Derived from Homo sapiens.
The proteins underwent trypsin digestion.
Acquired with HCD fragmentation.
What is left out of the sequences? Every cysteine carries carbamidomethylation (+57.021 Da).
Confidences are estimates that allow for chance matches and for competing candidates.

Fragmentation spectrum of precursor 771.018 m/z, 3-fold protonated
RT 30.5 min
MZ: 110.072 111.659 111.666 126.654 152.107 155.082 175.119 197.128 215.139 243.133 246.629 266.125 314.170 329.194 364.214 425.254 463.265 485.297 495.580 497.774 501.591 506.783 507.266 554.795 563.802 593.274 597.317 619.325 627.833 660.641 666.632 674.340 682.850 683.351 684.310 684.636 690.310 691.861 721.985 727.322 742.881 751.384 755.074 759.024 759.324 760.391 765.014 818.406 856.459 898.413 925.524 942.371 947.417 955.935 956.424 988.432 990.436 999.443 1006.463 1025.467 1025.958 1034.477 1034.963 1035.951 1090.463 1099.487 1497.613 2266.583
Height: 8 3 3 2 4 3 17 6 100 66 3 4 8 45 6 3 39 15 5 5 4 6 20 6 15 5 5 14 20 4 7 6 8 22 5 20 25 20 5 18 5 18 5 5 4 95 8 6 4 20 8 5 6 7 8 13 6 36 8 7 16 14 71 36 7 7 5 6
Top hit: LEASDCDHQ[Deamidated]QNSPTLERPGR (0.90) or LEASDCDHQQ[Deamidated]NSPTLERPGR (0.05)
These differ only in where the modification sits.
PTMs: deamidation on Q9 | Formula: C92H147N31O37S | Monoisotopic mass: 2310.0295 Da | Cleavages seen: 14 of 19
Ion assignments under the best match: 175.119 = y1; 329.194 = y3; 485.297 = y4; 364.214 = y6^2+; 925.524 = y8; 463.265 = y8^2+; 506.783 = y9^2+; 563.802 = y10^2+; 627.833 = y11^2+; 818.406 = y14^2+; 898.413 = y15^2+; 955.935 = y16^2+; 999.443 = y17^2+; 666.632 = y17^3+; 1034.963 = y18^2+; 690.310 = y18^3+; 1099.487 = y19^2+; 243.133 = b2; 314.170 = b3; 597.317 = y5-NH3; 497.774 = y9-H2O^2+; 554.795 = y10-H2O^2+; 619.325 = y11-NH3^2+; 683.351 = y12-H2O^2+; 947.417 = y16-NH3^2+; 990.436 = y17-H2O^2+; 1025.958 = y18-H2O^2+; 1090.463 = y19-H2O^2+; 215.139 = a2; 765.014 = p-H2O^3+; 155.082 = internal-PG; 110.072 = imm(H)